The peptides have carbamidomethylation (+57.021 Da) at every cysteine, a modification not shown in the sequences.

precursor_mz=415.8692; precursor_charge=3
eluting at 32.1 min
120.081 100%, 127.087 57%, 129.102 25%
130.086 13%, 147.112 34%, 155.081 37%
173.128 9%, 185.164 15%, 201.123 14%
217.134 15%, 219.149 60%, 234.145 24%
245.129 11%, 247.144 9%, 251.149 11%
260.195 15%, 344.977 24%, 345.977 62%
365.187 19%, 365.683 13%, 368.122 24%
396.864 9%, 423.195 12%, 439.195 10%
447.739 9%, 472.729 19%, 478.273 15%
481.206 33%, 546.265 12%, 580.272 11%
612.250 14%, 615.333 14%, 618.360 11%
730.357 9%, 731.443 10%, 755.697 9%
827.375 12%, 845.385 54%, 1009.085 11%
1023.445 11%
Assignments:
y1+: 147.112
y2+: 234.145
y3+: 365.187
y4+: 478.273
y5+: 615.333
y6+: 730.357
y6++: 365.683
y7+: 845.385
y7++: 423.195
y8++: 472.729
y9++: 546.265
y10+++: 396.864
b2+: 155.081
y1-H2O+: 129.102
y1-NH3+: 130.086
y7-H2O+: 827.375
a2+: 127.087
int PF-CO: 217.134
int FV-CO: 219.149
int PF: 245.129
int FV: 247.144
int HL: 251.149
int DDH: 368.122
int DDHL: 481.206
immonium F: 120.081
Best match: GPFVDDHLMSK (prob. 0.99)
Modified residues: none; Precursor mass error: -0.2 ppm; Intensity explained: 73%; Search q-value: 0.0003; Precursor neutral mass: 1244.586 Da

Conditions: Proteolysis: trypsin. The spectra come from Q Exactive HF, and fragmentation was by HCD.